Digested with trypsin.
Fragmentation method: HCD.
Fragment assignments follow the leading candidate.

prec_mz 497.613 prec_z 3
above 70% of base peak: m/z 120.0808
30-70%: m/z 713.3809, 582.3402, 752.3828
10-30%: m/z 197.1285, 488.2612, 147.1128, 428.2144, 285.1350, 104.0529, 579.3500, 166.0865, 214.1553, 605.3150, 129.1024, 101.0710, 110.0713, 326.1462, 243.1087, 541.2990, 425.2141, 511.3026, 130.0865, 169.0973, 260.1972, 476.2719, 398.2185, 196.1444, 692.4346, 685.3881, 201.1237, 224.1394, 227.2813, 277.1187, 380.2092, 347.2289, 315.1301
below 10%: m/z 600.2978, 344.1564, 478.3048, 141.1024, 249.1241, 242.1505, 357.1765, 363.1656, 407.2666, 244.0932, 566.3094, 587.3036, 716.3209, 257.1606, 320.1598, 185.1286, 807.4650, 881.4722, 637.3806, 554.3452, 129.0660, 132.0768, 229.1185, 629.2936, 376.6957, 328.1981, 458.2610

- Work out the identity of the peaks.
  147.1128  y1
260.1972  y2
407.2666  y3
478.3048  y4
579.3500  y5
692.4346  y6
807.4650  y7
243.1087  b2
344.1564  b3
129.1024  y1-H2O
130.0865  y1-NH3
326.1462  b3-H2O
425.2141  b4-H2O
320.1598  internal TAF
357.1765  internal QLD
101.0710  Imm-Q
120.0808  Imm-F

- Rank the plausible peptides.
  NQTVQLDITAFLK (near certain)

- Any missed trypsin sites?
  Missed sites: 0.

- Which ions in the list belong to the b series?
  b2 and b3.

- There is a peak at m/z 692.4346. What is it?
  The peak at m/z 692.4346 is assigned to y6, which represents the last 6 residues (ITAFLK), charge 1+.